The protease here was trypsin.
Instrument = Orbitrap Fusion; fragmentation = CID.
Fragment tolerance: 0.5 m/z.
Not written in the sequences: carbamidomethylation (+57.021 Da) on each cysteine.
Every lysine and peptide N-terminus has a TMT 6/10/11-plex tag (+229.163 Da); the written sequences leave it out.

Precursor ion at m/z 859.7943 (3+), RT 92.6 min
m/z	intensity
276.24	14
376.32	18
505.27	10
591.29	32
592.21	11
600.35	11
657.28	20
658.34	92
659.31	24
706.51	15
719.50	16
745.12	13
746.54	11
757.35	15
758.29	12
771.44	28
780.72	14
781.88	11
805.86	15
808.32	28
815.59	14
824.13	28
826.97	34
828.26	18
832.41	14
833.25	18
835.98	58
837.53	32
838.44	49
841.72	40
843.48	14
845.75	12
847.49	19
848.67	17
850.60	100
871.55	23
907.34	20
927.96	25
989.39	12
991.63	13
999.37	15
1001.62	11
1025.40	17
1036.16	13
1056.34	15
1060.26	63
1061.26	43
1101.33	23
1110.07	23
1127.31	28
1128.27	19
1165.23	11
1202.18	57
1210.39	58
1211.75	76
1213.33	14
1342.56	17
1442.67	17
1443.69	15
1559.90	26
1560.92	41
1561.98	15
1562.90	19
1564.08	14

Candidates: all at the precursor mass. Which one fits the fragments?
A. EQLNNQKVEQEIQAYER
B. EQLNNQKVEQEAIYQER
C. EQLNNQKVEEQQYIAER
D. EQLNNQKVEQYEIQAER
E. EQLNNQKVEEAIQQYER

Answer: E

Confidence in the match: secure
Peaks accounted for: 600.35: b3, 771.44: b9^2, 826.97: b10-H2O^2, 828.26: b5, 835.98: b10^2, 871.55: b11^2, 907.34: y7, 927.96: b12^2, 989.39: y14^2, 1056.34: b14^2, 1110.07: y16^2, 1202.18: b16^2